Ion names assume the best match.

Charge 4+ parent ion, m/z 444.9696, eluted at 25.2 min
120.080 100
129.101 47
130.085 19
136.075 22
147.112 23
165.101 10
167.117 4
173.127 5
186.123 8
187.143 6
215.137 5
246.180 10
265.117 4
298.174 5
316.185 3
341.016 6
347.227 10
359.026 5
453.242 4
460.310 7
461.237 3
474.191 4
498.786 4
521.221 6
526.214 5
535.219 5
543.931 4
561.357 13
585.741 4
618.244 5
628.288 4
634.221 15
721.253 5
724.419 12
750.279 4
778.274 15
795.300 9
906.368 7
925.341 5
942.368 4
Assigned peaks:
147.112 → y1+ +K
246.180 → y2+ +V
347.227 → y3+ +T
460.310 → y4+ +L
561.357 → y5+ +T
724.419 → y6+ +Y
498.786 → y9++ +SGK
543.931 → y14+++
925.341 → b8+
129.101 → y1-H2O+
130.085 → y1-NH3+
186.123 → internal GK
187.143 → internal TL-CO
215.137 → internal TL
265.117 → internal YT
298.174 → internal TLT-H2O
316.185 → internal TLT
474.191 → internal DRSD
120.080 → imm F
136.075 → imm Y
Proposed peptides:
#1 FC(cam)DRSDSGKYTLTVK (99%)
Modified residues: carbamidomethylation on C2 | Monoisotopic mass: 1775.8512 Da | Precursor error: -1.1 ppm | Matched intensity: 72% | Protein match: Titin (TTN, Q8WZ42) | Residues: 30036-30050 | Neutral mass: 1775.849 Da | Residues the ladder does not order: C2-D6, S7-G8

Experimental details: Sample origin: Homo sapiens. Recorded for this sample: clinical group: histologically normal; time: fetal; material: heart; extract: basic reversed-phase peptide fractionation; method: basic reversed-phase fractionation, LTQ Orbitrap Elite; fraction: 18. Digestion: trypsin. The spectra were recorded with HCD fragmentation.